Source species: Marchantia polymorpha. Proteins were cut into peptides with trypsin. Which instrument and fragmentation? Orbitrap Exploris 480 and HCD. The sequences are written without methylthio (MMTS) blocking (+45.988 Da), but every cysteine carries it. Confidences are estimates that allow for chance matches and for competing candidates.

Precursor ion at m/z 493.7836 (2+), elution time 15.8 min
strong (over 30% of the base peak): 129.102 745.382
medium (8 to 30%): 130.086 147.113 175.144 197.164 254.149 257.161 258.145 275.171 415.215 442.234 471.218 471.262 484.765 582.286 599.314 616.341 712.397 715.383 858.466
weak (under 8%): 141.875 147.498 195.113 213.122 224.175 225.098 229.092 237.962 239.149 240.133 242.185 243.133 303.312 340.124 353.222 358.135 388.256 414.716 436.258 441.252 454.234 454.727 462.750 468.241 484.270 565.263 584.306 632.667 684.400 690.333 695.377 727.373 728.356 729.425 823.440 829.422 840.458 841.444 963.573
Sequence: KLENNIQK, probability 0.99
Mods: none; Molecular formula: C42H75N13O14; Precursor error: -3.0 ppm; Intensity explained: 63%; Organism: Marchantia polymorpha; Order taken from the database: none
Fragment matches: y1-H2O (129.102); y1-NH3 (130.086); y1 (147.113); b2-H2O (224.175); internal-NN (229.092); b2 (242.185); internal-LE (243.133); y2-H2O (257.161); y2-NH3 (258.145); y2 (275.171); internal-ENN-H2O (340.124); b3-H2O (353.222); internal-ENN (358.135); y3 (388.256); b4-NH3 (468.241); internal-LENN (471.218); b5-NH3 (582.286); b5 (599.314); y5 (616.341); a6 (684.400); b6-NH3 (695.377); b6 (712.397); y6-H2O (727.373); y6-NH3 (728.356); y6 (745.382); b7 (840.458); y7-NH3 (841.444); y7 (858.466)